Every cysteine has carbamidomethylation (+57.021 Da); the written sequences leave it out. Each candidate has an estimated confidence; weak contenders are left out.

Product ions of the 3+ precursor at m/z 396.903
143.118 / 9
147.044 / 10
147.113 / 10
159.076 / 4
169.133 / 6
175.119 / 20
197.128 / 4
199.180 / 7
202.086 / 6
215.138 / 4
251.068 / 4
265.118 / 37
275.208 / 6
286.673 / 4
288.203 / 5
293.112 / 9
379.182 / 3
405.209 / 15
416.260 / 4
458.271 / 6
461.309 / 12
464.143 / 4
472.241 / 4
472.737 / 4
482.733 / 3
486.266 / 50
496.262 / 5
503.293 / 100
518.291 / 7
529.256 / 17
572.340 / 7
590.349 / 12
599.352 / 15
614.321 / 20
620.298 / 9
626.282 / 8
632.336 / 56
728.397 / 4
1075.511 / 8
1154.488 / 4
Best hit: LRSEIESVKK
Confidence: 99%
Mods: none
Theoretical neutral mass: 1187.6874 Da
Matched intensity: 24%
Bonds covered: 5 of 9
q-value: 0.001
From protein: Keratin, type II cytoskeletal 73 (KRT73, Q86Y46)
Observed mass: 1187.687 Da
Order not fixed by the main ion series: L1-E4, S7-V8
Explained peaks: 147.113 [y1]; 275.208 [y2]; 461.309 [y4]; 590.349 [y5]; 486.266 [b4]; 599.352 [b5]; 728.397 [b6]; 572.340 [y5-H2O]; 286.673 [y5-H2O++]; 458.271 [a4]

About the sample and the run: The biological source of the sample is Homo sapiens. Recorded for this sample: material: kidney glomeruli (laser-microdissected, FFPE biopsy); clinical group: membranous nephropathy. Digestion was done with trypsin. The instrument was Q Exactive.